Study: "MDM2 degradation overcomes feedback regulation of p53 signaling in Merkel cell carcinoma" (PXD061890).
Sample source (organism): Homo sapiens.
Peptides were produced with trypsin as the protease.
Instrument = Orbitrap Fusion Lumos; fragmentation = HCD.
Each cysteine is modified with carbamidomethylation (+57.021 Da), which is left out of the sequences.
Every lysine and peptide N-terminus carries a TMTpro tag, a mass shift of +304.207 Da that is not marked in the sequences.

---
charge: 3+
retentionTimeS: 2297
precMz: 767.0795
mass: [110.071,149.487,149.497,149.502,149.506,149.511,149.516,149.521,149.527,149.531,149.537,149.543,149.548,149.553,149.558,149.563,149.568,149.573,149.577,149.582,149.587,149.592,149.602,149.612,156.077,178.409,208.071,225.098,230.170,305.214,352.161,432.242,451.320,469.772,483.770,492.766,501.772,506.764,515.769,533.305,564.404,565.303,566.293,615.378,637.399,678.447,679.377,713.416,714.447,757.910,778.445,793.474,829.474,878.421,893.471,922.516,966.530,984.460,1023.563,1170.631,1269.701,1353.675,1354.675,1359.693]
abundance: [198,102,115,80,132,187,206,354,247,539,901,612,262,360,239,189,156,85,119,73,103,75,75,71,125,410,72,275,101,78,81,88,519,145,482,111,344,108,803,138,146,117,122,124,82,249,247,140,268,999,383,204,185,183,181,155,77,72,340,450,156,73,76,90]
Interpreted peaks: y1 +K 451.320; y2 +L 564.404; y3 +N 678.447; y4 +D 793.474; y5 +E 922.516; y6 +T 1023.563; y7 +F 1170.631; y8 +V 1269.701; b3 +GM(ox)G 566.293; b4 +L 679.377; b5 +V 778.445; b6 +N(deam) 893.471; b7++ +H 515.769; b8++ +V 565.303; b4-CH4SO 615.378; b5-CH4SO 714.447; b6-CH4SO 829.474; b7-CH4SO 966.530; b7-H2O++ 506.764; b10-H2O 1359.693; int(VN(deam)H) 352.161; immonium H 110.071; tag ion 305.214
ID: GM(ox)GLVN(deam)HVFTEDNLK
How sure: confident, 99%
PTMs: oxidation on M2 and deamidation on N6
Molecular formula: C89[13C]14H165N21[15N]4O31S
Calculated monoisotopic mass: 2298.2175 Da
Explained intensity: 36%
Source protein: Amidophosphoribosyltransferase (PPAT, Q06203)
Location: 66-80